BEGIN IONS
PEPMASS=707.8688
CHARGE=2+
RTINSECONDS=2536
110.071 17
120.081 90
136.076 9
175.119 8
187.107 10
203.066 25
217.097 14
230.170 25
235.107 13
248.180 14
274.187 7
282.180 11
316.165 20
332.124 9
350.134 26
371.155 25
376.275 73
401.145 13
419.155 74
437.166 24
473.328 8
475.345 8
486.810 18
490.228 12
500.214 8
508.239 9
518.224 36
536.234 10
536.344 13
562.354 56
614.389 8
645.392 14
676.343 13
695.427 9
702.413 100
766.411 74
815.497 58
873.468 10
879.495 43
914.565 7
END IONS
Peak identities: 376.275 -> y1 +K(tmt) | 562.354 -> y2 +W | 766.411 -> y4 +GM(ox) | 879.495 -> y5 +I | 203.066 -> b2 +SD | 350.134 -> b3 +F | 437.166 -> b4 +S | 536.234 -> b5 +V | 645.392 -> y3-CH4SO | 702.413 -> y4-CH4SO | 815.497 -> y5-CH4SO | 914.565 -> y6-CH4SO | 332.124 -> b3-H2O | 419.155 -> b4-H2O | 518.224 -> b5-H2O | 508.239 -> a5 | 187.107 -> int. SV | 217.097 -> int. FS-H2O | 235.107 -> int. FS | 120.081 -> imm F | 230.170 -> tag ion
Plausible peptides:
1. SDFSVIGM(ox)WK(tmt) | very high
Precursor error: +4.6 ppm
Share of listed intensity explained: 77%
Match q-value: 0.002
From protein: Dissimilatory-type sulfite reductase subunit alpha (dsrA, A0A6P1ZMT0)
Location: 232-241
Precursor neutral mass: 1413.723 Da

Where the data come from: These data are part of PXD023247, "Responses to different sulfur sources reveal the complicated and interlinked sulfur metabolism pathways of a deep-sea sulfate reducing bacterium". Taxonomy: Oceanidesulfovibrio marinus. The sample: run type: fraction series; strain: CS1; material: cells. For digestion, trypsin was used. The instrument was Q Exactive Plus, and the fragmentation method was HCD.